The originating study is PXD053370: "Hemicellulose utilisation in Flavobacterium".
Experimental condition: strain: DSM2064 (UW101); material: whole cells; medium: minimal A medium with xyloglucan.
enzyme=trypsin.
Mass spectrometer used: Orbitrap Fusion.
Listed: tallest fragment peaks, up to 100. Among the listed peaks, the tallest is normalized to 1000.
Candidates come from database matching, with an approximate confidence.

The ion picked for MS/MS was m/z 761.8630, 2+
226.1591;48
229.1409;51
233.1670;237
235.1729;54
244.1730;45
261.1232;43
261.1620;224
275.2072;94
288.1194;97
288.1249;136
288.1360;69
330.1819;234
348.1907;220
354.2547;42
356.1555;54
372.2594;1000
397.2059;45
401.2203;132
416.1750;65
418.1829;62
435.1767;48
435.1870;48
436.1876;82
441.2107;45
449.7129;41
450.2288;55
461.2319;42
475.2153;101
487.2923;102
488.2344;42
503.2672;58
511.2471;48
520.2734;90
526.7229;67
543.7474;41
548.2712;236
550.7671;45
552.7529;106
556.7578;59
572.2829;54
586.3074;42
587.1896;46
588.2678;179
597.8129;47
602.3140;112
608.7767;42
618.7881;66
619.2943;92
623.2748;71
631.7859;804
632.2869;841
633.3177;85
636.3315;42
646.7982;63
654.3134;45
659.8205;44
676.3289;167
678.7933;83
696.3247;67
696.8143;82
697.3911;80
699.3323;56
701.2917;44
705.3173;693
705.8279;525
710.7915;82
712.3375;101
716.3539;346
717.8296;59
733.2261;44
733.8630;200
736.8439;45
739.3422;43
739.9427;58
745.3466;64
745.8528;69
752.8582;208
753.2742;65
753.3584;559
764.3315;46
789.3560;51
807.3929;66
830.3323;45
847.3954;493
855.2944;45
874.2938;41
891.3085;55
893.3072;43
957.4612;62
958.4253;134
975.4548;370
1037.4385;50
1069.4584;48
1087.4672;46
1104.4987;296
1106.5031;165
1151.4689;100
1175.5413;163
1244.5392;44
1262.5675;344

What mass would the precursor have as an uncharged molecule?
M = (m/z − 1.00728) × 2 = 1521.711 Da.

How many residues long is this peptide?
Peptide length = 13 residues.

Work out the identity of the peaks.
a2 at 233.1670, b2 at 261.1620, y2 at 275.2072, internal SAE at 288.1194, b3-H2O at 330.1819, b3 at 348.1907, y3 at 372.2594, b4-H2O at 401.2203, internal SAEQ at 416.1750, internal FSAE at 435.1870, y4 at 487.2923, y8²⁺ at 488.2344, a5 at 520.2734, y9-H2O²⁺ at 543.7474, b5 at 548.2712, y9²⁺ at 552.7529, y10²⁺ at 588.2678, y5 at 602.3140, y11-NH3²⁺ at 623.2748, y11²⁺ at 631.7859, y11²⁺ M+1 at 632.2869, b6 at 676.3289, y12-NH3²⁺ at 696.8143, y6-NH3 at 699.3323, y12²⁺ at 705.3173, y6 at 716.3539, prec-H2O²⁺ at 752.8582, prec-NH3²⁺ at 753.3584, b7-H2O at 789.3560, y7 at 847.3954, y8-NH3 at 958.4253, y8 at 975.4548, y9-NH3 at 1087.4672, y9 at 1104.4987, b10 at 1151.4689, y10 at 1175.5413, y11 at 1262.5675

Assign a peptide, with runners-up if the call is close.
{"LFSAEQMNDDPKK": "99%"}

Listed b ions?
b2, b3, b5, b6 and b10.

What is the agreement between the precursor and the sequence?
The m/z should be 761.8639 in theory, so the error is -1.2 ppm.